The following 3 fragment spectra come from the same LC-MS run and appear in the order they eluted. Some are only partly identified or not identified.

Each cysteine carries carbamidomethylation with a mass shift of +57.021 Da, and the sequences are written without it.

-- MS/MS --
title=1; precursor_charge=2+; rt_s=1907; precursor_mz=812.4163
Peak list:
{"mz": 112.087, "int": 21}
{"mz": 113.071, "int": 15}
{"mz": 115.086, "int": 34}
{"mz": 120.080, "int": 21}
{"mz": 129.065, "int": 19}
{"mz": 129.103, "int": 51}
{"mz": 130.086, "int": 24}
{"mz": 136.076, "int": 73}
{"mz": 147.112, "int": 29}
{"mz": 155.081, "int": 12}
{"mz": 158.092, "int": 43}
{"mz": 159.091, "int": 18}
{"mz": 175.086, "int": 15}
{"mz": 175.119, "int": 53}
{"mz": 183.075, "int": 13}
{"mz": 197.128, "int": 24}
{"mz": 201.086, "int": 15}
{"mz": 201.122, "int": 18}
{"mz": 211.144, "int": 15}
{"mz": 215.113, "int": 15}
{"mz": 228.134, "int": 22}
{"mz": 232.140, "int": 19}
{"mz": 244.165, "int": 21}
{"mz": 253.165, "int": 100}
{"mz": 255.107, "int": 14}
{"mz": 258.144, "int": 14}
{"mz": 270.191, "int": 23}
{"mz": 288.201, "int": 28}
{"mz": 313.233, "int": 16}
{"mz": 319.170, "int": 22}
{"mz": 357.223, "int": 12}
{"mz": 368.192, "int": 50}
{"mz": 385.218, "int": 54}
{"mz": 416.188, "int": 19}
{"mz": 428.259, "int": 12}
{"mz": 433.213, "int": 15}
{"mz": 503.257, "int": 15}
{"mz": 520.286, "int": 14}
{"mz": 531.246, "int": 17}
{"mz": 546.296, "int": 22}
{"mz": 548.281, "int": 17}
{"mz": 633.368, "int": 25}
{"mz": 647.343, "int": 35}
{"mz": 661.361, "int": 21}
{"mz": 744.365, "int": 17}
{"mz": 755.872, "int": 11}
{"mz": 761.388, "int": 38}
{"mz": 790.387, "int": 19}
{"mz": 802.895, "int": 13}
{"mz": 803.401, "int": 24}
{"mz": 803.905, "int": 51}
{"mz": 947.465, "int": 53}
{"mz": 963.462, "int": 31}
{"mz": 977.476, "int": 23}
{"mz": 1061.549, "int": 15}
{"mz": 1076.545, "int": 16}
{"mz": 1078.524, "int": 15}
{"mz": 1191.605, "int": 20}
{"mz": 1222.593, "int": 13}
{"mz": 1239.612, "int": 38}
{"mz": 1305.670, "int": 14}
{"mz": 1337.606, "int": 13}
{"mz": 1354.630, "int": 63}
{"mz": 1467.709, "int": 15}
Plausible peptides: not identified

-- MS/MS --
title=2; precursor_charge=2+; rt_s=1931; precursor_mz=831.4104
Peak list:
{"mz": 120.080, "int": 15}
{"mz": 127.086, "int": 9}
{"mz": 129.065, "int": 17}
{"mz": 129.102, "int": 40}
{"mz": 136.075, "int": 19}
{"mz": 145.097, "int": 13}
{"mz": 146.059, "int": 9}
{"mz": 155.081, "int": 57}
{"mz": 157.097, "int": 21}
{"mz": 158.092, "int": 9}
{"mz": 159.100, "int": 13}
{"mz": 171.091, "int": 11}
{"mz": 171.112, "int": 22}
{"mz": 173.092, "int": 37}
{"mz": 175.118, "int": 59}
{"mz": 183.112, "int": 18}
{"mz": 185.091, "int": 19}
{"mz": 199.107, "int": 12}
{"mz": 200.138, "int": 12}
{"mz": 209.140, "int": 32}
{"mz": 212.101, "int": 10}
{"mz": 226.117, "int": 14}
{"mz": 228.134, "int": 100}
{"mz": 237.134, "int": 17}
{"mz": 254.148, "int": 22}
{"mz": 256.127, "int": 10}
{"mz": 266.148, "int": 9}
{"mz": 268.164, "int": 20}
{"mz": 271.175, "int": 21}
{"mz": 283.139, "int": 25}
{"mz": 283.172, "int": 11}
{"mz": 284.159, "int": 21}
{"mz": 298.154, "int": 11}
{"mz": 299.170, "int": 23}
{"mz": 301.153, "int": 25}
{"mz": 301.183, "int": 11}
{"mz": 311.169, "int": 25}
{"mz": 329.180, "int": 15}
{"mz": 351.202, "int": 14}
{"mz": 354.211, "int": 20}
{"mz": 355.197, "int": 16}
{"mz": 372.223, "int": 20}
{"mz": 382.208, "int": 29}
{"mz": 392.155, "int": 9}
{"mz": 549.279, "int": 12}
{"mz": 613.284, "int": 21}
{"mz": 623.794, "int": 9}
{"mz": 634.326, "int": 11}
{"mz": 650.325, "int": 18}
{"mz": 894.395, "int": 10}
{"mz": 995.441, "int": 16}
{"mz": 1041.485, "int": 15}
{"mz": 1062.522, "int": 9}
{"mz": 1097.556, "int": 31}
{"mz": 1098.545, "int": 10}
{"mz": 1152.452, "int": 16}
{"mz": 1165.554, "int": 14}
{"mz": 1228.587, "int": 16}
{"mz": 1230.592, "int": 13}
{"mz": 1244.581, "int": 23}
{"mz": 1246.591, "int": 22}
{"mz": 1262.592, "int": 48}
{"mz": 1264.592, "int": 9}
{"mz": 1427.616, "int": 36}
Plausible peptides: none found

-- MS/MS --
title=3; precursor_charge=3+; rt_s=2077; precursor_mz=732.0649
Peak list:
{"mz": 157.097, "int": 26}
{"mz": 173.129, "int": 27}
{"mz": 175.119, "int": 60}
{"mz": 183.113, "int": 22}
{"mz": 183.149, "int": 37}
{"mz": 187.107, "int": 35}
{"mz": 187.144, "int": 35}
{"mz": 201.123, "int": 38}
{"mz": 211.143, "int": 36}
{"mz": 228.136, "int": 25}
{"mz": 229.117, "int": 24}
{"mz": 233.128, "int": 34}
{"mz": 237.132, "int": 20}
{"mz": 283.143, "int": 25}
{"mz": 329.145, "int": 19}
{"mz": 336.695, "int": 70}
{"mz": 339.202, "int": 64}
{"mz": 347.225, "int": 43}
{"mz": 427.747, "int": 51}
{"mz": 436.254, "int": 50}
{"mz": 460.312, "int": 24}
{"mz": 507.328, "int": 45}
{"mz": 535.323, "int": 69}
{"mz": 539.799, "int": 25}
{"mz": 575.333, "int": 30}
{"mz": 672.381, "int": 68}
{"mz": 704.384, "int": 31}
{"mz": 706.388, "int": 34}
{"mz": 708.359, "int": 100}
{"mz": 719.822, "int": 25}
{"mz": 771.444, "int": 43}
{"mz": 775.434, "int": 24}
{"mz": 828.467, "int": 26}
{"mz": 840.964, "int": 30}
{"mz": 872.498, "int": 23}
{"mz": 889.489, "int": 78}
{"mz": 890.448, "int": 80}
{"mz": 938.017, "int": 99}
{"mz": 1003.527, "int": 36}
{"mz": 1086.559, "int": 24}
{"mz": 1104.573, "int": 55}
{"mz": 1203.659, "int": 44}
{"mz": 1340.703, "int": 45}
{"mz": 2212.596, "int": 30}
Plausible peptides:
1) GVYPPIQVHVTLGEEDLTVK: 0.99
Monoisotopic mass: 2193.1681 Da
Source protein: [Pyruvate dehydrogenase (acetyl-transferring)] kinase isozyme 1, mitochondrial (Pdk1, Q8BFP9)
Residues whose order the peaks leave open: G1-V2, I6-V8, G13-E14, T18-K20
Ion assignments: 938.017 -> y17++, 890.448 -> y8, 889.489 -> y16++, 535.323 -> int PPIQV, 672.381 -> b13-H2O++, 339.202 -> int PIQ, 1104.573 -> y10, 436.254 -> int PPIQ, 1340.703 -> y12, 1203.659 -> y11, 347.225 -> y3, 1003.527 -> y9, 704.384 -> y6, 575.333 -> y5, 840.964 -> y15++, 157.097 -> b2, 1086.559 -> y10-H2O, 460.312 -> y4

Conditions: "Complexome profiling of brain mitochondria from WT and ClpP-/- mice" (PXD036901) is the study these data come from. Taxonomy: Mus musculus. Brain mitochondria solubilised with digitonin, blue native PAGE (3-18% gradient), lanes cut into equal slices, in-gel trypsin digestion; nanoLC C18 on Q Exactive Plus, data-dependent acquisition. Conditions of this sample: run type: fraction series; material: brain mitochondria; genotype: Clpp knockout; extract: digitonin-solubilised mitochondrial complexes. The digestion used trypsin. Peptides were fragmented with HCD.